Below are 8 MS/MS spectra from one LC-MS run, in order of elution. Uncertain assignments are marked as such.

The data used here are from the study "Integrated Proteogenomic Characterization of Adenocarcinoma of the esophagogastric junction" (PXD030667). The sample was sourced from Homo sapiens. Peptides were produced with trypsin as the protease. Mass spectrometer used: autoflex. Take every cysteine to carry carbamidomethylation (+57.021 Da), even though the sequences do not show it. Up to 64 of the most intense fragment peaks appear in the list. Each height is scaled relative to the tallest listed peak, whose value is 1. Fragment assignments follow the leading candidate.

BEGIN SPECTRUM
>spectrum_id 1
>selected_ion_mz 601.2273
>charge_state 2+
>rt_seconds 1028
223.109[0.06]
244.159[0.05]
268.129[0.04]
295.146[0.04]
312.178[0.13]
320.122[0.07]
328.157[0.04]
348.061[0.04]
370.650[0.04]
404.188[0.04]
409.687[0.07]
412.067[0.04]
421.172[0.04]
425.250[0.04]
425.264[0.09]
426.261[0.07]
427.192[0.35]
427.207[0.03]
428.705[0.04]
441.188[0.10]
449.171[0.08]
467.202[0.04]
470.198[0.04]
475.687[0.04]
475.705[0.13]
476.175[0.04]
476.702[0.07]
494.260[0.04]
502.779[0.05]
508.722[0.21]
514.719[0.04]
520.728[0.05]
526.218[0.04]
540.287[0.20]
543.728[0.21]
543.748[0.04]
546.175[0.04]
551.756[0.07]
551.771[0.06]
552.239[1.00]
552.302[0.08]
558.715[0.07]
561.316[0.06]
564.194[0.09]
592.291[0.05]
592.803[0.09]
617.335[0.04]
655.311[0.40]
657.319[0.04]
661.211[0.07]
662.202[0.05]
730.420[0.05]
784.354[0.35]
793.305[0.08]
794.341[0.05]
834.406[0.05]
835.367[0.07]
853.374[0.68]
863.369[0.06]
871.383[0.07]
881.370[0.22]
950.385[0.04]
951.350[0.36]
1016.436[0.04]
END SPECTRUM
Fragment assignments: a2 = 223.109; y2-NH3 = 295.146; y2 = 312.178; b3-H3PO4 = 320.122; y5²⁺ = 328.157; y3 = 425.264; y7-H3PO4²⁺ = 427.192; b4-H3PO4 = 449.171; y7²⁺ = 476.175; y8-H3PO4²⁺ = 508.722; y4 = 540.287; prec-H3PO4²⁺ = 552.239; b5-H3PO4 = 564.194; y5 = 655.311; y6 = 784.354; y7-H3PO4 = 853.374; y7 = 951.350; y8-H3PO4 = 1016.436
Shortlist:
1) SYS(+79.97)EDDIHR (prob. 99%)
Molecular formula: C46H69N14O22P
Theoretical neutral mass: 1200.4448 Da
Share of listed intensity explained: 60%
Neutral mass: 1200.440 Da

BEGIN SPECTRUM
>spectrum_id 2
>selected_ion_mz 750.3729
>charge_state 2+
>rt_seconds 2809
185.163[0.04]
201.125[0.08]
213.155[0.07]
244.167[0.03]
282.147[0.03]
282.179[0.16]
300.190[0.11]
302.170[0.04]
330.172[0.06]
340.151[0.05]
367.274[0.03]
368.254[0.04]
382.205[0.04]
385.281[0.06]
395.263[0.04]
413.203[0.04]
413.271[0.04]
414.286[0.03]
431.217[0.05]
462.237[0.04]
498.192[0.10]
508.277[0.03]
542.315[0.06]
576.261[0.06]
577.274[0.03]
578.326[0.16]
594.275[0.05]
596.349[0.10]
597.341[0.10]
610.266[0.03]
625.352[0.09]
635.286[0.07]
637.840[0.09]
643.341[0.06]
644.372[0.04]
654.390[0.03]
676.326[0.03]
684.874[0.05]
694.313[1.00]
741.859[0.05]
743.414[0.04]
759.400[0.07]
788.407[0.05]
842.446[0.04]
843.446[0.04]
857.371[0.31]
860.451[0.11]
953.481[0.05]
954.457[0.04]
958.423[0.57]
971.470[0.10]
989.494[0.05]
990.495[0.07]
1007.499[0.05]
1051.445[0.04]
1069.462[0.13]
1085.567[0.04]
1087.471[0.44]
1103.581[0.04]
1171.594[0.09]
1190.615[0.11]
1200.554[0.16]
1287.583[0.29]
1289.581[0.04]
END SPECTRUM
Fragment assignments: a2 = 185.163; b2 = 213.155; y2 = 244.167; b3-H2O = 282.179; b3 = 300.190; a4 = 385.281; b4-H2O = 395.263; b4 = 413.271; y4 = 498.192; b5 = 542.315; y6-H3PO4 = 596.349; b6-H2O = 625.352; y11-H2O²⁺ = 635.286; y6 = 694.313; prec-NH3²⁺ = 741.859; y7-H3PO4 = 759.400; b7-H2O = 788.407; y7 = 857.371; y8-H3PO4 = 860.451; y8 = 958.423; y9-H3PO4 = 989.494; y9-H3PO4 13C = 990.495; y9-H2O = 1069.462; y9 = 1087.471; y10 = 1200.554; y11 = 1287.583
Shortlist:
1) VLSLETYPVSS(+79.97)PK (prob. 75%)
2) VLSLETYPVS(+79.97)SPK (prob. 20%)
Localization is not certain.
Source protein: Polyamine-transporting ATPase 13A3 (ATP13A3, Q9H7F0)
Location: 88-100
Neutral mass: 1498.731 Da

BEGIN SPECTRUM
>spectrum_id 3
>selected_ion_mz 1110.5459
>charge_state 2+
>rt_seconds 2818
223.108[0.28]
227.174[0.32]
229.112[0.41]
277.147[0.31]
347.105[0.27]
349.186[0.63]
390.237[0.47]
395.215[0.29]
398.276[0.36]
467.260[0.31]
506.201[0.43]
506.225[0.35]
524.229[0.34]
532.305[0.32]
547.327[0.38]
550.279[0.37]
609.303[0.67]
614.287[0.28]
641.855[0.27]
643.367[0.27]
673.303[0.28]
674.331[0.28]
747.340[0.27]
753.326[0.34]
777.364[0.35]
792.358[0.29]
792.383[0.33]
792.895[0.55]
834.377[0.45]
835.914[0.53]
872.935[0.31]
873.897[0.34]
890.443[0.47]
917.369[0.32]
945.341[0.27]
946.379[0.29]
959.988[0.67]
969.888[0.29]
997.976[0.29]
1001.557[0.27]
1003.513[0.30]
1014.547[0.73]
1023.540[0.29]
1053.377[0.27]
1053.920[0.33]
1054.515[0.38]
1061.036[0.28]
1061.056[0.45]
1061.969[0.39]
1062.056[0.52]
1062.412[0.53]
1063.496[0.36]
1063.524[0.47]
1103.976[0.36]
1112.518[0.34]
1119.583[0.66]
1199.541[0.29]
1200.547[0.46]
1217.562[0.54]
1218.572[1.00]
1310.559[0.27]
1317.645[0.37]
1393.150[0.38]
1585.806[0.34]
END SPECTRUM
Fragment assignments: b2 = 227.174; b3 = 390.237; y7 = 834.377; y16²⁺ = 835.914; b18-H3PO4²⁺ = 959.988; b9 = 1003.513; y11-H3PO4 = 1119.583; y11-H2O = 1199.541; y11-NH3 = 1200.547; y11 = 1217.562
Shortlist:
1) IIYCSPGLVPTANLNHS(+79.97)VGK (prob. 90%)
Molecular formula: C95H155N26O31PS
Theoretical neutral mass: 2219.0810 Da
Share of listed intensity explained: 19%
Source protein: GATOR2 complex protein WDR24 (WDR24, Q96S15)
Location: 454-473
Neutral mass: 2219.077 Da

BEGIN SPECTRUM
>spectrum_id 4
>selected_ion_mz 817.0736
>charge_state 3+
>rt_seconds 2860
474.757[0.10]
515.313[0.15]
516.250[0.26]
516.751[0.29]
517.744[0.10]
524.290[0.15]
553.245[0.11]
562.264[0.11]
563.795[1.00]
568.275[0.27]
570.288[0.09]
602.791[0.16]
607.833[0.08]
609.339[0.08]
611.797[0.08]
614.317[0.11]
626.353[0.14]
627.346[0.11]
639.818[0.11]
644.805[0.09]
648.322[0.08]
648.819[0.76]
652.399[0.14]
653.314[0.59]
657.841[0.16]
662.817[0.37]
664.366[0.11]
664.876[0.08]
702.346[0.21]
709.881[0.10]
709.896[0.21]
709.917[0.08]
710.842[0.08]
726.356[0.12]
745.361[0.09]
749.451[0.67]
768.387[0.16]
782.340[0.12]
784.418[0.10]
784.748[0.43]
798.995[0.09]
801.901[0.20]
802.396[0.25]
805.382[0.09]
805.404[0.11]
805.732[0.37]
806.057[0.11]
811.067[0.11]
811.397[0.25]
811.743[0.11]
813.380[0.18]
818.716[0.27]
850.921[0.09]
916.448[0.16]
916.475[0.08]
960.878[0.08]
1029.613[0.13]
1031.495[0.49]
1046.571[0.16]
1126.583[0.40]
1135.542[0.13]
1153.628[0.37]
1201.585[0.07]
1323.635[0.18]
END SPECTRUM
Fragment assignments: y10²⁺ = 563.795; b11²⁺ = 568.275; b12-H2O²⁺ = 602.791; b12²⁺ = 611.797; y11²⁺ = 614.317; y12-H2O²⁺ = 648.819; y6 = 652.399; b13-H2O²⁺ = 653.314; y12²⁺ = 657.841; b14²⁺ = 710.842; b7 = 726.356; y7 = 749.451; prec-H3PO4³⁺ = 784.418; b16-H3PO4²⁺ = 801.901; b16-H3PO4²⁺ 13C = 802.396; prec-H2O³⁺ = 811.067; prec-NH3³⁺ = 811.397; b8 = 813.380; y8 = 916.448; y10 = 1126.583; b11 = 1135.542; b13 = 1323.635
Shortlist:
1) LSPFHGSSPPQSTPLS(+79.97)PPPLTPK (prob. 90%)
Molecular formula: C109H170N27O35P
Theoretical neutral mass: 2448.2090 Da
Share of listed intensity explained: 48%
Source protein: Dedicator of cytokinesis protein 5 (DOCK5, Q9H7D0)
Location: 1774-1796
Neutral mass: 2448.199 Da

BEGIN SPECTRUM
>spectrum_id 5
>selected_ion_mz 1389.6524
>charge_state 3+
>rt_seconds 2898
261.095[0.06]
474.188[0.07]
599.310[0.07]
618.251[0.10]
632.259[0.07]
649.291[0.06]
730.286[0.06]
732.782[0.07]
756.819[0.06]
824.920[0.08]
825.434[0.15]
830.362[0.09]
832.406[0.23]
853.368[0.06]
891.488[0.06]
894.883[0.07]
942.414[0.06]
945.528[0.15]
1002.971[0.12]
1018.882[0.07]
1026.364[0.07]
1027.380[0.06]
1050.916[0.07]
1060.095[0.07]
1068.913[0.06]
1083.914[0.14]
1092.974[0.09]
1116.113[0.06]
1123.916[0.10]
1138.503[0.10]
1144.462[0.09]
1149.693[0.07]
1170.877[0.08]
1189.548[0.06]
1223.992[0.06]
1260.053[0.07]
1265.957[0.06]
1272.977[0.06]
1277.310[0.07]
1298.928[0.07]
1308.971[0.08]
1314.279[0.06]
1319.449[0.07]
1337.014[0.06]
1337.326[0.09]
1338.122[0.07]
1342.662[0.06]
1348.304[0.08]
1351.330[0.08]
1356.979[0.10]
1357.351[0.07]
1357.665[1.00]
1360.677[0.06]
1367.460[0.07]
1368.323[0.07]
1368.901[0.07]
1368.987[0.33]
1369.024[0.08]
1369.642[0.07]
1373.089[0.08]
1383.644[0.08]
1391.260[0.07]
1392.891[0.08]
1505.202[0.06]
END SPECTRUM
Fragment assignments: y15²⁺ = 824.920; y7 = 832.406; y17²⁺ = 945.528; b17²⁺ = 1026.364; y20²⁺ = 1116.113; b21²⁺ = 1260.053; prec-H3PO4³⁺ = 1356.979; prec-H2O³⁺ = 1383.644; b27-H3PO4²⁺ = 1505.202
Shortlist:
1) GS(+79.97)YM(+15.99)EVEDNRSQVETDDLILKPGVVHVIDVDRGEEK (prob. 25%)
2) GSY(+79.97)M(+15.99)EVEDNRSQVETDDLILKPGVVHVIDVDRGEEK (prob. 15%)
3) GSYM(+15.99)EVEDNRS(+79.97)QVETDDLILKPGVVHVIDVDRGEEK (prob. 15%)
4) another sequence or form (prob. 45%)
Localization is not certain.
Neutral mass: 4165.935 Da

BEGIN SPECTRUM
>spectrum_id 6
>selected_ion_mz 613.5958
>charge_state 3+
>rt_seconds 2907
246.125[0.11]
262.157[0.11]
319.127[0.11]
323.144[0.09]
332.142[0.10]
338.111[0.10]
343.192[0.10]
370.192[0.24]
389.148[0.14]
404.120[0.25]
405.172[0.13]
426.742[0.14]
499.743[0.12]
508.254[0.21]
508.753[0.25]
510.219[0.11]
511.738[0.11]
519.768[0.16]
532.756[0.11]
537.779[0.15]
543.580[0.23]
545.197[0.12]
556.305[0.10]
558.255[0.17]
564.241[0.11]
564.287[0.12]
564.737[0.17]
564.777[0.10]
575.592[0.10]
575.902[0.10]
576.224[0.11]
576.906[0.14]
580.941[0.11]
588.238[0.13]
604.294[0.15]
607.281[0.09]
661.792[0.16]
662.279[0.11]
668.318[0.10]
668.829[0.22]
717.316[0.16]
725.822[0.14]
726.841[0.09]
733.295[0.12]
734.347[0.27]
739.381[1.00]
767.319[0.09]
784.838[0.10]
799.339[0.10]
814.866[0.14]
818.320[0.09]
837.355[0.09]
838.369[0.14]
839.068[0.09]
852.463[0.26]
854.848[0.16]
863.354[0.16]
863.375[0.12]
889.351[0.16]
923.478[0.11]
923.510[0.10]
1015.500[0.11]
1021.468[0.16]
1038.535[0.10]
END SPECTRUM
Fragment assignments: a2 = 246.125; int(LGS(+79.97)) = 338.111; y7-H3PO4²⁺ = 370.192; b3 = 389.148; int(CDQ) = 404.120; y8-H3PO4²⁺ = 426.742; y10-H3PO4²⁺ = 519.768; int(DQWD) = 545.197; y14³⁺ = 575.902; prec-H3PO4³⁺ = 580.941; y11²⁺ = 661.792; y12-NH3²⁺ = 717.316; y12²⁺ = 725.822; y13-H3PO4²⁺ = 734.347; y7-H3PO4 = 739.381; b6 = 818.320; y7 = 837.355; y8-H3PO4 = 852.463; y14-NH3²⁺ = 854.848; y14²⁺ = 863.354; b7 = 889.351; y9-H3PO4 = 923.510; y9 = 1021.468; y10-H3PO4 = 1038.535
Shortlist:
1) ICDQWDALGS(+79.97)LTHSR (prob. 40%)
2) ICDQWDALGSLT(+79.97)HSR (prob. 30%)
3) ICDQWDALGSLTHS(+79.97)R (prob. 30%)
Localization is not certain.
Source protein: Alpha-actinin-4 (ACTN4, O43707)
Location: 498-512
Neutral mass: 1837.766 Da

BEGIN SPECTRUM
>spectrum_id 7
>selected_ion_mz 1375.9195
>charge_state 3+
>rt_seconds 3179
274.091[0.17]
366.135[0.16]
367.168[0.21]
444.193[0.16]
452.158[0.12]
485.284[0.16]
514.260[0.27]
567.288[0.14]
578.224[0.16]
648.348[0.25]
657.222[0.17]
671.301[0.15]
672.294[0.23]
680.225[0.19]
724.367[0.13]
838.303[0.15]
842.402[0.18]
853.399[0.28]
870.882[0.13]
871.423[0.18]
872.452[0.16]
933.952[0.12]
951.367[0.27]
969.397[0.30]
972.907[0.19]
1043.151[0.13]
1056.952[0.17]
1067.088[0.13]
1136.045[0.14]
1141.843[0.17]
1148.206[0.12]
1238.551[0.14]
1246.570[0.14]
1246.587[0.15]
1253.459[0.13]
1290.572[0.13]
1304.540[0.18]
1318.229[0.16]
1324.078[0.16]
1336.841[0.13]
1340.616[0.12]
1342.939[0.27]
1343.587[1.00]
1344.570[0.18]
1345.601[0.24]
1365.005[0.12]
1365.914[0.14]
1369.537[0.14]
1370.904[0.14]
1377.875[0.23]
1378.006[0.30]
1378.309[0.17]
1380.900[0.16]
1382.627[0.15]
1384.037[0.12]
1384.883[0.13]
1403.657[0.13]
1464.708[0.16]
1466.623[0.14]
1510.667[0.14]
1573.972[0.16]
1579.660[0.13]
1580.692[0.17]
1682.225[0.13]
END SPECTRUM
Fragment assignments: y4 = 485.284; y5 = 648.348; b7-H3PO4 = 671.301; b8-H2O = 838.303; b9-H3PO4 = 871.423; b9-H2O = 951.367; b9 = 969.397; y17²⁺ = 972.907; y19²⁺ = 1056.952; y12 = 1403.657
Shortlist:
1) S(+79.97)QSASVESIPEVLEECTSPADHSDSASVHDMDYVNPR (prob. 45%)
2) SQSAS(+79.97)VESIPEVLEECTSPADHSDSASVHDMDYVNPR (prob. 5%)
3) SQS(+79.97)ASVESIPEVLEECTSPADHSDSASVHDMDYVNPR (prob. 5%)
4) another sequence or form (prob. 45%)
Localization is not certain.
Neutral mass: 4124.737 Da

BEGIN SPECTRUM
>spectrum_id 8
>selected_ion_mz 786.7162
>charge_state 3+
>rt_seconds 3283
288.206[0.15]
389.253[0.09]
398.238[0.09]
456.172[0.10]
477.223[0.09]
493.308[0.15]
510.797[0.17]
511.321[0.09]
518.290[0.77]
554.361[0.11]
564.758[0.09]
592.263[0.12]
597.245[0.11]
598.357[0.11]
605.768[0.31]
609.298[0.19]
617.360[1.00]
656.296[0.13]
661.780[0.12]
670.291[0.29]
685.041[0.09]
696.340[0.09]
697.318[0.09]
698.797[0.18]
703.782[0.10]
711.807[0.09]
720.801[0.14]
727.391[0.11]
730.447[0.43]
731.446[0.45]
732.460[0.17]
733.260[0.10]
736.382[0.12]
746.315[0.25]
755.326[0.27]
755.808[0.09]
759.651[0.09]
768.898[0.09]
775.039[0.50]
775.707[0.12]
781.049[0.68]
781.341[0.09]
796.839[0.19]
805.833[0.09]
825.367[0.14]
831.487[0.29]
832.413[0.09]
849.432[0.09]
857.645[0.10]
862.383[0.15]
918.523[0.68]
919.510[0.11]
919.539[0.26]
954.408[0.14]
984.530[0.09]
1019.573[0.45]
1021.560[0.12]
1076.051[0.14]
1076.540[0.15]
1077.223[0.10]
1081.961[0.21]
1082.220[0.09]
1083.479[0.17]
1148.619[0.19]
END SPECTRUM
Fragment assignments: y2 = 288.206; y3 = 389.253; b4-H3PO4 = 398.238; b5-H3PO4 = 511.321; y4 = 518.290; b5-NH3 = 592.263; b6-H3PO4 = 598.357; b10²⁺ = 605.768; b5 = 609.298; y5 = 617.360; b11-NH3²⁺ = 661.780; b11²⁺ = 670.291; b6 = 696.340; b12-H2O²⁺ = 711.807; b7-H3PO4 = 727.391; y6 = 730.447; b13-H2O²⁺ = 755.326; b13-NH3²⁺ = 755.808; prec-NH3³⁺ = 781.049; b7 = 825.367; y7 = 831.487; b15-H2O²⁺ = 862.383; y8 = 918.523; b8 = 954.408; y9 = 1019.573; y10 = 1148.619
Shortlist:
1) KSS(+79.97)LLSEEQQETSTLVETIR (prob. 50%)
2) KS(+79.97)SLLSEEQQETSTLVETIR (prob. 45%)
Localization is not certain.
Source protein: DENN domain-containing protein 4C (DENND4C, Q5VZ89)
Location: 1797-1816
Neutral mass: 2357.127 Da